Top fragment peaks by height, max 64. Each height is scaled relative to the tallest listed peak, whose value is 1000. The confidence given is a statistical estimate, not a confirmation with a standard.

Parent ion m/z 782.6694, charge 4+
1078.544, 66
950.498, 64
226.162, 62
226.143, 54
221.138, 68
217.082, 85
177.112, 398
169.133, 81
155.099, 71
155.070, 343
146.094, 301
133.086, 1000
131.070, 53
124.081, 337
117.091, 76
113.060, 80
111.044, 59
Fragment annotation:
  950.50 y8
  1078.54 y9 +Q
  217.08 b2 +TD
Candidate: TDIPVANLVEQVKDVLDSIQQNLFETAK
Confidence in the match: low, 60%
Precursor neutral mass: 3126.648 Da

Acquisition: Biological source: Solanum lycopersicum. Experimental condition: strain: Micro-Tom; material: stamens from 10 mm floral buds. Protease used: trypsin. Mass spectrometer: Q Exactive.